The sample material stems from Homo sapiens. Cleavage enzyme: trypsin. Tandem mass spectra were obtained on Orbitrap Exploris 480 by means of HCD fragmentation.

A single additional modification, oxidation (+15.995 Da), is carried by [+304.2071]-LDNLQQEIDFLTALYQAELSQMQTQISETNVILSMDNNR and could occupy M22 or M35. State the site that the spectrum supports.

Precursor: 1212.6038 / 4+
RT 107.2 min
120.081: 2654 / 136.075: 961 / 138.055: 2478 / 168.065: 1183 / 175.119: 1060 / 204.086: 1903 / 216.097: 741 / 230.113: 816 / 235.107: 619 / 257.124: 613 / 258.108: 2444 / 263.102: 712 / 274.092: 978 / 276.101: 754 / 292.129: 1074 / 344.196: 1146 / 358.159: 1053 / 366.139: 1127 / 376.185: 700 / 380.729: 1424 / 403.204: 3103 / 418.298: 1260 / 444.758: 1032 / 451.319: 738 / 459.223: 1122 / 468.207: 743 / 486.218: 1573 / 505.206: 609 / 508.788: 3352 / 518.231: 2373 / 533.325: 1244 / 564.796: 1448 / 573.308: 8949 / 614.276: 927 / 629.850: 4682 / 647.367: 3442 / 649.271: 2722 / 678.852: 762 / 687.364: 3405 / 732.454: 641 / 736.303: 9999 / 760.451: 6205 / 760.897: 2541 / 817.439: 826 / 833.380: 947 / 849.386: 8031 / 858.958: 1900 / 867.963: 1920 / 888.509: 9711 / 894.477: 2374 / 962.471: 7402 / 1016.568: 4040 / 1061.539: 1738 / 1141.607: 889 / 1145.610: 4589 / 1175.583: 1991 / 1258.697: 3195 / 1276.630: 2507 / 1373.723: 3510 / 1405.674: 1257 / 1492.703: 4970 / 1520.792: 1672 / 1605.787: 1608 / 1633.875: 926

The modification is located at M22, i.e. [+304.2071]-LDNLQQEIDFLTALYQAELSQM[+15.9949]QTQISETNVILSMDNNR. Evidence: y6 at 736.303, y7 at 849.386 and y8 at 962.471. Fits M22. Does not fit M35.

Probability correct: 0.99
Peak labels: 175.119 y1 | 403.204 y3 | 518.231 y4 | 649.271 y5 | 736.303 y6 | 849.386 y7 | 962.471 y8 | 1061.539 y9 | 1175.583 y10 | 1276.630 y11 | 1405.674 y12 | 1492.703 y13 | 1605.787 y14 | 418.298 b1 | 533.325 b2 | 647.367 b3 | 760.451 b4 | 888.509 b5 | 1016.568 b6 | 1145.610 b7 | 1258.697 b8 | 1373.723 b9 | 1520.792 b10 | 1633.875 b11 | 732.454 a4 | 216.097 internal SQ | 230.113 internal QT | 235.107 internal DF-CO | 257.124 internal QQ | 258.108 internal QE | 263.102 internal DF | 276.101 internal QM[+15.9949] | 292.129 internal YQ | 358.159 internal EID | 376.185 internal IDF | 486.218 internal QEID | 505.206 internal QM[+15.9949]QT | 120.081 immonium F | 136.075 immonium Y